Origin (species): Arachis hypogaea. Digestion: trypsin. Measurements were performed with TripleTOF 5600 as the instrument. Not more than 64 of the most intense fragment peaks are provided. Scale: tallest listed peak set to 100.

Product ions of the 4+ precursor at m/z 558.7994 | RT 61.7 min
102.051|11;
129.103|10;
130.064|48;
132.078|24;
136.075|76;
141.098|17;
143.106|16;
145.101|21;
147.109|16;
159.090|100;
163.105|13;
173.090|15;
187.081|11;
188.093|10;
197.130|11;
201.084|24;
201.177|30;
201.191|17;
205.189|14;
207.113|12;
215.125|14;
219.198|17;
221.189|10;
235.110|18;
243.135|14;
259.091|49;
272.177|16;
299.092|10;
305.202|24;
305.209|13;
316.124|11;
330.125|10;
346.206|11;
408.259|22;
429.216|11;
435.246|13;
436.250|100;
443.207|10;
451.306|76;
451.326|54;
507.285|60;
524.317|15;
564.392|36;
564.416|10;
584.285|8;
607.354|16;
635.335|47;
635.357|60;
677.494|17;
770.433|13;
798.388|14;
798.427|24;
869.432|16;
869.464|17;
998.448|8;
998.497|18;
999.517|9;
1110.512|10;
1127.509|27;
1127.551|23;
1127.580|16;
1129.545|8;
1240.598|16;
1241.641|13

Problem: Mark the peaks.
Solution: 136.08: imm(Y); 159.09: imm(W); 207.11: int. YA-CO; 235.11: int. YA; 243.14: int. EL; 259.09: int. EE; 408.26: a1; 429.22: int. ELW; 436.25: b1; 451.33: y1; 507.29: b2; 564.39: y2; 607.35: a3; 635.36: b3; 677.49: y3; 770.43: a4; 798.43: b4; 869.46: b5; 998.50: b6; 999.52: b6 M+1; 1110.51: b7-NH3; 1127.55: b7; 1240.60: b8

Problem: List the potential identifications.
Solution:
* [iTRAQ8plex]-MAQYAEELWELLK[iTRAQ8plex] [99%]

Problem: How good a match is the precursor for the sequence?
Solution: The error is -19.5 ppm relative to the theoretical m/z of 558.8103.